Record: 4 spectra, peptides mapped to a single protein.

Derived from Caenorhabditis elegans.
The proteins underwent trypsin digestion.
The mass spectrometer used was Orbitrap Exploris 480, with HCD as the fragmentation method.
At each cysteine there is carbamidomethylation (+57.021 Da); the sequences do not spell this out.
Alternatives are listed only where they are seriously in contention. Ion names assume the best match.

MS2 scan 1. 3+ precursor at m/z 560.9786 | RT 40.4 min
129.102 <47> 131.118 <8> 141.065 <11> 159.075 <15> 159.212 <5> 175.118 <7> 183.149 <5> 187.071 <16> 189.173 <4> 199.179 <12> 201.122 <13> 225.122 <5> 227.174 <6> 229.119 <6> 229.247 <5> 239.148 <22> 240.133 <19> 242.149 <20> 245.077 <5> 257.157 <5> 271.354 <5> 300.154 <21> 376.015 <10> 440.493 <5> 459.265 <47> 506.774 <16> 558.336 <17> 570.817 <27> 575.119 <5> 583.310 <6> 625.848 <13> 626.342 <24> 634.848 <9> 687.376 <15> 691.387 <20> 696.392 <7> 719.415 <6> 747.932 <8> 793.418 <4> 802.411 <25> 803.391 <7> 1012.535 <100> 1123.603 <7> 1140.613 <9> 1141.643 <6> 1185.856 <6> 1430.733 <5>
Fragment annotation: 159.075 (a2); 175.118 (y1); 187.071 (b2); 199.179 (int IL-CO); 201.122 (int DI-CO); 227.174 (int IL); 229.119 (int DI); 242.149 (int LQ); 245.077 (int DE); 300.154 (b3); 459.265 (y4); 506.774 (y9(2+)); 558.336 (y5); 570.817 (y10(2+)); 625.848 (y11-H2O(2+)); 626.342 (y11-NH3(2+)); 634.848 (y11(2+)); 687.376 (y6); 691.387 (y12(2+)); 747.932 (y13(2+)); 802.411 (y7); 1012.535 (y9); 1123.603 (b10)
Likeliest peptide: ADILQKPIDEVGNIR [confident]

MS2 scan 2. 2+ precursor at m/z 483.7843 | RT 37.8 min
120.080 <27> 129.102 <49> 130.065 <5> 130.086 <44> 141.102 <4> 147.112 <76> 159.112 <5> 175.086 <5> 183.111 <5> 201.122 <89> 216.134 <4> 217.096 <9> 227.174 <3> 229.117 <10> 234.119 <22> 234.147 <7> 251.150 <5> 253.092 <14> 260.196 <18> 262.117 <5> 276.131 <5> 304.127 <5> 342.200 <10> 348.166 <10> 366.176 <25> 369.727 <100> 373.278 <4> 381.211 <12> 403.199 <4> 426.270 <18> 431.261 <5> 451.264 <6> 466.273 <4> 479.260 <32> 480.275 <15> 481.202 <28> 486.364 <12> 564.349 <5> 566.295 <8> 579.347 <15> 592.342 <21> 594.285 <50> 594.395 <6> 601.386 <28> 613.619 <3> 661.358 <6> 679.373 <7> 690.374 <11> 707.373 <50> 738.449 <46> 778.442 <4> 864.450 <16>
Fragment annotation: 129.102 (y1-H2O); 130.086 (y1-NH3); 147.112 (y1); 201.122 (a2); 227.174 (int LL); 229.117 (b2); 251.150 (int IH); 253.092 (int HD); 260.196 (y2); 342.200 (int DLL); 348.166 (b3-H2O); 366.176 (b3); 369.727 (y6(2+)); 373.278 (y3); 426.270 (y7(2+)); 479.260 (int IHDL); 481.202 (b4); 486.364 (y4); 594.285 (b5); 601.386 (y5); 679.373 (a6); 707.373 (b6); 738.449 (y6)
Likeliest peptide: DIHDLLIK [confident]

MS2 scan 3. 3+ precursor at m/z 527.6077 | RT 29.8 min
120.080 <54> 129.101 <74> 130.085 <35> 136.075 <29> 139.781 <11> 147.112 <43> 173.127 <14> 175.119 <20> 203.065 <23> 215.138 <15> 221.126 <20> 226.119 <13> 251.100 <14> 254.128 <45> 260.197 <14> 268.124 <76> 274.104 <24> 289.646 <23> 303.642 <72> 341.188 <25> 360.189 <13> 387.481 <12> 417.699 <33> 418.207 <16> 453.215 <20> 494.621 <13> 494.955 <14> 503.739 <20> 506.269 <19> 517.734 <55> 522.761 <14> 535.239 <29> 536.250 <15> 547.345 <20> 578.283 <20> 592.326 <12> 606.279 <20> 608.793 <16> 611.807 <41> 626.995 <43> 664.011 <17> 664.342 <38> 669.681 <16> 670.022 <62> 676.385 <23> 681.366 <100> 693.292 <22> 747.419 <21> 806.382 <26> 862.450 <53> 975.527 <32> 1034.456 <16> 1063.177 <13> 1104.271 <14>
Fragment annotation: 129.101 (y1-H2O); 130.085 (y1-NH3); 147.112 (y1); 260.197 (y2); 268.124 (b4(2+)); 303.642 (b5(2+)); 360.189 (b6(2+)); 417.699 (b7(2+)); 453.215 (b8(2+)); 517.734 (b9(2+)); 535.239 (b4); 547.345 (y5); 578.283 (a5); 592.326 (y11(2+)); 606.279 (b5); 608.793 (b11-H2O(2+)); 676.385 (y6); 747.419 (y7); 862.450 (y8); 975.527 (y9); 1034.456 (b9)
Likeliest peptide: HLM[Oxidation]HALDAEISSIK [confident]

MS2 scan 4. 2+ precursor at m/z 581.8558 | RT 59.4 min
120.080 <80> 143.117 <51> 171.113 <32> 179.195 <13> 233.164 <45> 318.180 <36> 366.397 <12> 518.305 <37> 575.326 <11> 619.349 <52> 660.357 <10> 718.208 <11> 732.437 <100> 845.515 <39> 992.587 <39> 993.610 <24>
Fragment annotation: 120.080 (immonium F); 143.117 (a2); 171.113 (b2); 318.180 (b3); 518.305 (y4); 619.349 (y5); 732.437 (y6); 845.515 (y7); 992.587 (y8)
Likeliest peptide: AVFILTPVFR [probable]

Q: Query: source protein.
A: Gamma-tubulin interacting protein 2 (gip-2, G5EF84).

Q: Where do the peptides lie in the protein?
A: DIHDLLIK (379-386), ADILQKPIDEVGNIR (400-414), AVFILTPVFR (493-502), HLMHALDAEISSIK (538-551).

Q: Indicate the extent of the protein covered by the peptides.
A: Residue count: 47 covered of 642 total (7%).